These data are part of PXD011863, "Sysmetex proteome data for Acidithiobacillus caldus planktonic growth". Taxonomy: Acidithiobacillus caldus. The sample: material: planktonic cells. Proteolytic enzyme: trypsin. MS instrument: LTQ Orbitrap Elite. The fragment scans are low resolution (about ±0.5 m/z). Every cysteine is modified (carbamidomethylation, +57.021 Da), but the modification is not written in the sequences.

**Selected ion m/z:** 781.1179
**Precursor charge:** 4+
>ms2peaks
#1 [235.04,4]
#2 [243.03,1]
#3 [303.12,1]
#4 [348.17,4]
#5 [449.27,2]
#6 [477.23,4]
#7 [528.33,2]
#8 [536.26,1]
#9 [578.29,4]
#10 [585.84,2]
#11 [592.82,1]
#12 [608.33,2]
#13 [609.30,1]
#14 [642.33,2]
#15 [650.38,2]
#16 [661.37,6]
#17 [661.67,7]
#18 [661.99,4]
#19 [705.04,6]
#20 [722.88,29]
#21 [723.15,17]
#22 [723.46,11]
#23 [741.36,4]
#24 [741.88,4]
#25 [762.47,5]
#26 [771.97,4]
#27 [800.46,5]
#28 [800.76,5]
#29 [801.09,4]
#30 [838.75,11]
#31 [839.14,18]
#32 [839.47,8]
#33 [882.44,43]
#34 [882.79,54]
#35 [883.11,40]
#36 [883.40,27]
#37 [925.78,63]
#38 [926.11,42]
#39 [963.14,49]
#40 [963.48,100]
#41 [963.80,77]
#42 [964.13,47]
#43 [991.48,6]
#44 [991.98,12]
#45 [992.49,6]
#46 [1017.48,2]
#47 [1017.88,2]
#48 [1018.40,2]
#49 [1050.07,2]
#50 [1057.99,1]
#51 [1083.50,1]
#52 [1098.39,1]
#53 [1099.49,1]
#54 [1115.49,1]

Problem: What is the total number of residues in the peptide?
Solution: Number of residues: 27.

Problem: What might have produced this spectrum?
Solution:
#1 AYLEMDDADSARELLEEVSREGNPQQR (confidence 99%)

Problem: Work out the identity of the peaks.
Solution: b(2) at 235.04, b(3) at 348.17, b(4) at 477.23, y(4) at 528.33, b(5) at 608.33, b(6) at 723.15, y(21)+++ at 800.46, y(23)+++ at 882.79, y(24)+++ at 925.78, y(25)+++ at 963.48